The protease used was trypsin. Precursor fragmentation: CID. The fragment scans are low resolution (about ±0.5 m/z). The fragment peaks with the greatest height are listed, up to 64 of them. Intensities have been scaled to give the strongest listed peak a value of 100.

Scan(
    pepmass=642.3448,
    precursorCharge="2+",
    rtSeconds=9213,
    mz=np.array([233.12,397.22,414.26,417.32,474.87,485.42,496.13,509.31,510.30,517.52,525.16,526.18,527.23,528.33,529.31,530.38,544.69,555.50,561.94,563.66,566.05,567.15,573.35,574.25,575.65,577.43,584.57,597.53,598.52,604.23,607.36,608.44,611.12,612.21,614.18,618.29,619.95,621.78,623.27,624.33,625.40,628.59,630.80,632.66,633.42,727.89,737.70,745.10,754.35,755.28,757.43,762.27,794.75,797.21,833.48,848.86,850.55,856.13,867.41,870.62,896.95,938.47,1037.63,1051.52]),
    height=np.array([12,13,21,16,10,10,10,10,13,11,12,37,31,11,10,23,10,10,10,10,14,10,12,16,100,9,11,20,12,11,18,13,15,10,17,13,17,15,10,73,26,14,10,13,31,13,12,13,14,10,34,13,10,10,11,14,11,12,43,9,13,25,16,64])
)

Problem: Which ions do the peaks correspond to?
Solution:
m/z 1051.52: b10
m/z 867.41: b8
m/z 757.43: y7
m/z 633.42: p-H2O++
m/z 938.47: b9
m/z 530.38: y5
m/z 414.26: b4
m/z 417.32: y4
m/z 754.35: b7
m/z 510.30: b5-NH3
m/z 397.22: b4-NH3
m/z 233.12: y2
m/z 509.31: b5-H2O
m/z 623.27: b6-H2O
m/z 870.62: y8

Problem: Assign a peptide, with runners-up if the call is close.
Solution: DSPNLNLIALVD
Posterior probability: 0.99

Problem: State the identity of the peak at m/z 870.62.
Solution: The peak at m/z 870.62 comes from y8, that is, the last 8 residues (LNLIALVD), charge 1+.

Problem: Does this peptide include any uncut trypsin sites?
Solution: Count: 0.